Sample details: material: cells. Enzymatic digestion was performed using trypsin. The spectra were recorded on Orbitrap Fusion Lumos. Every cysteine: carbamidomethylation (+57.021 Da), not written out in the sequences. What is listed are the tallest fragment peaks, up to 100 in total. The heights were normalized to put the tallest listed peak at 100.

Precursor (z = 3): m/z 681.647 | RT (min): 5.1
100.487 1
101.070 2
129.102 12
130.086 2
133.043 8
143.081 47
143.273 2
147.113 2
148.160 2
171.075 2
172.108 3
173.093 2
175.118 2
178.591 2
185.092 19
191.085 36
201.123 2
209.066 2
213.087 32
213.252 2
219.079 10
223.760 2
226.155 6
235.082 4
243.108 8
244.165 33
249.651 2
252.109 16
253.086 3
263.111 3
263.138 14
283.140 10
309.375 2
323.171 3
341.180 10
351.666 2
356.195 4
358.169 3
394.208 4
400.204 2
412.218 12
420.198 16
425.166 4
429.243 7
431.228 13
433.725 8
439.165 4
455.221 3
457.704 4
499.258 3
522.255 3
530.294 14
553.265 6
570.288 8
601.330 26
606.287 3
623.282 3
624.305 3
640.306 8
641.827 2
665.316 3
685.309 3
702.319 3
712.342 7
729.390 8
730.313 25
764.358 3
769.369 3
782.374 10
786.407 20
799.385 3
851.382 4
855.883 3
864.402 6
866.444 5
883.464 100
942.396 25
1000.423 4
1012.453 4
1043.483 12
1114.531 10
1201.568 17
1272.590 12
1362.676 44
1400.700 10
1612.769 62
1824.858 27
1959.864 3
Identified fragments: 147.113 = y(1)+ +K; 244.165 = y(2)+ +P; 429.243 = y(4)+ +GQ; 530.294 = y(5)+ +T; 601.330 = y(6)+ +A; 729.390 = y(7)+ +Q; 786.407 = y(8)+ +G; 883.464 = y(9)+ +P; 1043.483 = y(10)+ +C; 522.255 = y(10)++; 1114.531 = y(11)+ +A; 1201.568 = y(12)+ +S; 1272.590 = y(13)+ +A; 1400.700 = y(14)+ +K; 1612.769 = y(16)+ +PD; 864.402 = y(17)++ +D; 1824.858 = y(18)+ +P; 219.079 = b(2)+ +SM; 1000.423 = b(10)+; 129.102 = y(1)-H2O+; 130.086 = y(1)-NH3+; 226.155 = y(2)-H2O+; 412.218 = y(4)-NH3+; 356.195 = y(7)-H2O++; 866.444 = y(9)-NH3+; 433.725 = y(9)-NH3++; 855.883 = y(17)-NH3++; 191.085 = a(2)+; 173.093 = internal AT; 185.092 = internal PD-CO; 213.087 = internal PD; 283.140 = internal PGQ; 341.180 = internal PDK; 358.169 = internal GQAT; 425.166 = internal PDPD; 455.221 = internal PGQAT; 553.265 = internal PDPDK; 570.288 = internal PDKASA; 101.070 = imm(Q); 133.043 = imm(C(cam))
Sequence: SMPDPDKASACPGQATGQPK, probability 99%
PTMs: only the fixed ones | Formula: C83H135N25O31S2 | Intensity explained: 63% | Measured neutral mass: 2041.919 Da